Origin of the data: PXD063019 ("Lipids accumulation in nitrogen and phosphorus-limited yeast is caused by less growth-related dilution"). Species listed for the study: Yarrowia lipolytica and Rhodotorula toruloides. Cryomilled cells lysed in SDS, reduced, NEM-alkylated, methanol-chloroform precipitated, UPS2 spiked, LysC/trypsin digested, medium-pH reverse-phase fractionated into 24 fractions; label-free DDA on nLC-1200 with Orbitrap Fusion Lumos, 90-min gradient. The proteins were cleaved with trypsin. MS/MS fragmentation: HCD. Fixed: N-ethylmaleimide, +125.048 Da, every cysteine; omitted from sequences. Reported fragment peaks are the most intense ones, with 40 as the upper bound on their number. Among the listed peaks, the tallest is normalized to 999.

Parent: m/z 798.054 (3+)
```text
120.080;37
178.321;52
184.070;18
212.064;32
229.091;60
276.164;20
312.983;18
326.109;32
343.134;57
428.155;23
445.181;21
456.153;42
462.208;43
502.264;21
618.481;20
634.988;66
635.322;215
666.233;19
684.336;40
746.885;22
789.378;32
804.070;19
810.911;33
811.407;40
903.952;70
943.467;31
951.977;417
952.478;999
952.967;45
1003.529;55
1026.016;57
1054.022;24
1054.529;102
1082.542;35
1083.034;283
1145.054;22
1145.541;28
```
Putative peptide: NNGGFPGQQQQQRPPQQPETR (prob. 0.90)
Modifications: none
Monoisotopic mass: 2391.1428 Da
Intensity explained: 59%
Cleavages seen: 9 of 20
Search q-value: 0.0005
Order taken from the database: P6-Q8, Q10-R13, P14-Q17, P18-E19, T20-R21
Assigned peaks:
```text
120.080;37 = F immonium
178.321;52 = n/a
184.070;18 = n/a
212.064;32 = b2-NH3
229.091;60 = b2
276.164;20 = y2
312.983;18 = n/a
326.109;32 = b4-NH3
343.134;57 = b4
428.155;23 = n/a
445.181;21 = n/a
456.153;42 = n/a
462.208;43 = n/a
502.264;21 = y4
618.481;20 = n/a
634.988;66 = n/a
635.322;215 = n/a
666.233;19 = n/a
684.336;40 = n/a
746.885;22 = y12++
789.378;32 = n/a
804.070;19 = n/a
810.911;33 = y13++
811.407;40 = y13++ M+1
903.952;70 = n/a
943.467;31 = y16-NH3++
951.977;417 = y16++
952.478;999 = y8
952.967;45 = n/a
1003.529;55 = n/a
1026.016;57 = n/a
1054.022;24 = y18++
1054.529;102 = n/a
1082.542;35 = y19++
1083.034;283 = n/a
1145.054;22 = n/a
1145.541;28 = n/a
```